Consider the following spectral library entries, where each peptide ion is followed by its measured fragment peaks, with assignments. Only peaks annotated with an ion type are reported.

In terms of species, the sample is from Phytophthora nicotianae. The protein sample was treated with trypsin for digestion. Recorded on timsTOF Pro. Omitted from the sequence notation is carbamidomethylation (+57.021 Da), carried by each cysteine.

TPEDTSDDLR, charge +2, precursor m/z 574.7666
288.203 / 7 y2
403.233 / 2 y3
443.183 / 3 b4
518.258 / 3 y4
565.761 / 6 parent-18^2+
605.293 / 6 y5
613.249 / 2 b6-18
706.342 / 12 y6
821.370 / 23 y7
861.315 / 7 b8
932.413 / 7 y8-18
950.417 / 30 y8
1029.444 / 6 y9-18
1047.483 / 57 y9
1148.516 / 100 parent
Estimated probability: 90%

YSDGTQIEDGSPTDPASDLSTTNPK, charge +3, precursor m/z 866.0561
314.137 / 5 internal-PTD
358.211 / 2 y3
371.155 / 7 internal-DPAS
472.740 / 1 y9-18^2+
524.209 / 7 b5
560.306 / 5 y5
634.244 / 3 b6-18
647.340 / 28 y6
652.262 / 16 b6
713.353 / 4 y14-18^2+
747.334 / 10 b7-18
760.424 / 11 y7
765.342 / 28 b7
785.875 / 2 y16-17^2+
875.458 / 17 y8
894.386 / 17 b8
916.414 / 2 y18^2+
962.481 / 24 y9
1009.415 / 8 b9
1027.981 / 2 y20-18^2+
1033.518 / 10 y10
1066.438 / 7 b10
1130.573 / 100 y11
1135.458 / 12 b11-18
1153.466 / 32 b11
1245.593 / 36 y12
1351.588 / 2 b13
1443.705 / 91 y14
1448.595 / 12 b14-18
1466.593 / 18 b14
1563.637 / 13 b15
1721.701 / 7 b17
1831.820 / 19 y18
Estimated probability: 99%

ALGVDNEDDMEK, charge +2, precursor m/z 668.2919
242.147 / 2 b3
522.229 / 4 y4
539.213 / 3 y9-17^2+
567.726 / 2 y10-17^2+
619.236 / 2 y5-18
637.249 / 8 y5
766.294 / 12 y6
863.320 / 3 y7-17
880.340 / 32 y7
978.333 / 6 y8-17
995.366 / 77 y8
1094.437 / 7 y9
1095.444 / 7 y9 iso1
1151.462 / 100 y10
1264.520 / 18 y11
1335.579 / 15 parent
Estimated probability: 99%

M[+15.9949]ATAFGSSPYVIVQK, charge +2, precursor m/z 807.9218
272.126 / 2 internal-SSP
302.111 / 5 b3-18
341.222 / 2 internal-IVQ
360.192 / 4 internal-PYV
373.155 / 14 b4-18
391.169 / 32 b4
458.262 / 3 y8-18^2+
474.235 / 3 b5-64
520.225 / 7 b5-18
538.239 / 10 b5
595.255 / 5 b6
618.286 / 3 b7-64
705.326 / 7 b8-64
751.314 / 6 b8-18
799.409 / 3 parent-17^2+
846.508 / 30 y7
933.542 / 14 y8
1020.573 / 17 y9
1059.590 / 2 y10-18
1077.603 / 50 y10
1128.520 / 5 b11
1224.657 / 61 y11
1295.704 / 31 y12
1378.716 / 24 y13-18
1396.770 / 5 y13
1614.818 / 100 parent
Estimated probability: 99%

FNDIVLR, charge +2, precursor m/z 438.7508
245.093 / 1 b2-17
262.123 / 2 b2
271.177 / 2 y2-17
288.205 / 5 y2
356.704 / 2 y6-17^2+
370.244 / 2 y3-17
377.150 / 3 b3
387.271 / 21 y3
500.357 / 22 y4
598.365 / 4 y5-17
615.384 / 67 y5
711.414 / 8 y6-18
712.401 / 39 y6-17
729.426 / 100 y6
Estimated probability: 99%